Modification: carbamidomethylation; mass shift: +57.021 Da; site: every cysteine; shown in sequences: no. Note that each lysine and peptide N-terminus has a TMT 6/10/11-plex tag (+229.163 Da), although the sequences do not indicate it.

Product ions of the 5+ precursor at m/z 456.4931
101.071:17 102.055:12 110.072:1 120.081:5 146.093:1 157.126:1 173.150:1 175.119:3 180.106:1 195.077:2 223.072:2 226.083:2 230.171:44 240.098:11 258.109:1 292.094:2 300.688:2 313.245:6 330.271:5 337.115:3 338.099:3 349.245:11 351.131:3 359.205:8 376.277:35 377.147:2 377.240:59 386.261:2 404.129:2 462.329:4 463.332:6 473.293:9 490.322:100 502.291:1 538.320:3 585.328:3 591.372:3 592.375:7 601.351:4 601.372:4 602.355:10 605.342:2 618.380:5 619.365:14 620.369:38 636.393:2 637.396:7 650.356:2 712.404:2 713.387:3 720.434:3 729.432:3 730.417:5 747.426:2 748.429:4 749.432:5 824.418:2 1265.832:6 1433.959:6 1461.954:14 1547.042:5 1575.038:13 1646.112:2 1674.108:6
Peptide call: HSPKKPVIVFVPSR (very likely)
Mods: only the fixed ones
Monoisotopic mass: 2277.4294 Da
Precursor error: -0.1 ppm
Taxon: Homo sapiens
Measured neutral mass: 2277.429 Da
Order taken from the database: H1-K5, P6-V7, F10-V11, P12-S13
Fragment assignments:
110.072,immonium H
120.081,immonium F
175.119,y1
180.106,y3^2
230.171,tag ion
359.205,y3
605.342,y5
1265.832,b5
1433.959,a7
1461.954,b7
1547.042,a8
1575.038,b8
1646.112,a9
1674.108,b9

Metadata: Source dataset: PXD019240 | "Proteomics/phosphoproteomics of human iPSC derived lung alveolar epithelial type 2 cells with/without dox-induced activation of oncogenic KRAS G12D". The origin of the sample is Homo sapiens. The sample: strain: iPSC line with NKX2-1 GFP and SFTPC tdTomato reporters; material: iPSC-derived alveolar epithelial type 2 cells; genotype: doxycycline-inducible KRAS G12D in AAVS1; extract: whole proteome; tmt mix: doxycycline vs vehicle. The digestion used trypsin. Measured on Q Exactive HF-X. Charge deconvolution was applied to those fragments whose charge was readable.